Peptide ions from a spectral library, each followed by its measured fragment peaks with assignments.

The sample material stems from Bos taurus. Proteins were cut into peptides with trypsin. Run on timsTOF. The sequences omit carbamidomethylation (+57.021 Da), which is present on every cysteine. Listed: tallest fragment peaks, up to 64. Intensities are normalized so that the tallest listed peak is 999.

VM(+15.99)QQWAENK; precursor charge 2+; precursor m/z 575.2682
226.113 176
226.120 111
247.113 133 b2
258.090 91
258.123 75 WA internal
273.130 67
295.104 56
311.168 71 b3-CH4SO
335.108 92
368.151 105
369.121 135
375.173 94 b3
380.167 61
390.193 174 y3
405.161 82
409.151 58
423.195 71
426.175 79
427.176 115
443.202 118 QQW internal
445.173 75
452.723 109
458.697 60
461.229 216 y4
471.195 69
485.216 83 b4-H2O
489.706 60
496.224 186
497.201 149
499.727 97
503.227 218 b4
508.210 184
508.719 100
510.236 56
515.218 97 QWAE internal
517.733 124
522.720 67
534.268 61
536.263 76
551.258 64
563.240 61
579.266 68
591.238 100
601.207 69
608.254 81
629.277 147
629.301 75 y5-H2O
644.277 62
647.309 999 y5
689.305 217 b5
696.348 138
701.265 56
758.335 93
758.357 66 y6-NH3
775.368 455 y6
775.518 81
791.304 83
814.449 58
868.369 147
886.400 369 y7-NH3
903.425 692 y7
919.470 63
1050.461 378 y8
1149.523 294 prec
Assignment confidence: almost certain

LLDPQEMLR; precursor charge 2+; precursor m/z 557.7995
271.174 19 y2-NH3
282.772 18
319.750 21
322.184 24
342.204 43 b3
343.200 24
369.740 22
369.785 18
371.227 24
390.739 23
407.738 26
412.707 44
413.725 20
415.720 34
416.731 32
418.729 31
419.237 24 y3
425.715 25
428.698 19
429.235 19
431.258 18
435.796 32
435.812 32
439.718 298
440.740 33
445.216 35
453.742 21
455.725 21
456.278 28
457.729 32
457.744 22
457.759 18
458.718 127
459.241 24
471.188 19
480.729 72
480.742 46
481.740 57
486.195 25 PQEM internal
499.739 51
513.245 20
530.269 20 y4-H2O
548.279 126 y4
548.316 19
549.269 30
640.308 23
645.309 21
659.318 39 y5-NH3
672.419 35
673.414 34
676.339 98 y5
712.375 19
773.391 999 y6
773.521 21
774.434 24
775.379 30
776.403 73
888.420 619 y7
889.391 19
897.521 20
898.401 20
965.474 19
999.550 18
1001.503 56 y8
Assignment confidence: almost certain

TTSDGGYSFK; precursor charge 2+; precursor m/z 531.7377
298.176 60
305.051 44
308.123 40 GYS internal
340.146 79
346.207 102
356.944 43
373.197 39
381.211 119 y3
408.137 53
411.763 35
429.196 49
445.711 254
455.188 38 GYSF internal
455.731 35
460.528 36
462.184 37 b5
492.199 79
492.222 41
496.205 50
501.223 42
504.176 40
519.164 38
523.233 42 prec-NH3^2
545.270 42
549.193 46
550.210 79
557.281 49
562.211 46
574.315 147
582.259 37
586.243 51
592.249 83
601.291 113 y5
602.266 36
607.224 56
620.195 35
620.226 70
631.266 43
632.250 71
635.263 78
646.303 39
658.313 378 y6
660.316 59
668.256 56
669.242 50
675.288 101
685.344 37
686.347 42
703.355 394
707.262 64
720.314 44
736.240 36
757.365 66
773.336 268 y7
778.342 155
821.361 42
842.360 138 y8-H2O
860.371 934 y8
866.420 999
871.375 37
876.394 67
926.378 145
961.421 127 y9
977.449 169
Assignment confidence: almost certain

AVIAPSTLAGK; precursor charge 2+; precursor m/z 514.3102
226.121 94
230.115 23
244.060 24
251.154 30
275.124 38
275.168 44 y3
286.133 27
309.801 24
311.207 31
319.186 31
325.161 30
328.196 33 y7-H2O^2
331.155 28
337.703 40
342.854 30
355.228 36 b4
367.172 29
381.209 95
382.243 28
383.841 26
388.212 36
388.255 62 y4
392.744 23
393.195 30
399.224 63 PSTL internal
431.248 28
434.240 42
442.262 77
453.254 29
457.251 31
459.249 31
470.258 118 PSTLA internal
474.339 25
487.266 23
491.260 27
523.284 66
527.276 32 PSTLAG internal
563.328 77
572.318 44
576.333 149 y6
581.203 23
581.305 24
586.315 45
611.322 26
654.369 24
655.374 103 y7-H2O
660.380 50
672.385 61
673.382 999 y7
688.350 155
689.385 23
700.384 27
701.389 35
744.385 25
744.423 534 y8
769.443 54
797.438 108
801.423 48
857.506 300 y9
872.471 45
912.466 25
929.483 37
929.511 29
930.506 36
Assignment confidence: almost certain

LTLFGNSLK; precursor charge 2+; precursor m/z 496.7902
202.081 59 NS internal
215.147 53
224.068 34
233.164 38 LF-CO internal
261.161 58 LF internal
266.147 44
301.128 46
315.161 30
326.795 46
329.215 61 y3-H2O
329.224 33
336.152 28
347.227 122 y3
354.178 28
354.190 38
364.106 60
378.179 76
388.204 34
406.170 63 FGNS internal
414.217 32
416.150 28
419.228 27 TLFG internal
432.229 83
440.243 38 y8^2
442.800 54
453.284 39
456.224 64
461.266 37 y4
462.272 43
472.242 34
473.246 49
483.253 110
487.776 40 prec-H2O^2
491.255 88
499.239 31
501.245 159
501.276 53
501.290 29
502.226 31
518.292 824 y5
519.253 44
529.249 28
543.257 40
568.305 34
569.298 32
572.287 36
584.281 27
614.325 55
620.308 34
630.287 45
647.348 129 y6-H2O
665.358 999 y6
665.511 36
716.373 41
733.418 29
743.403 54
760.430 34 y7-H2O
761.427 40 y7-NH3
778.444 553 y7
778.485 90
835.449 37
862.472 29 y8-NH3
879.467 32
879.492 646 y8
Assignment confidence: almost certain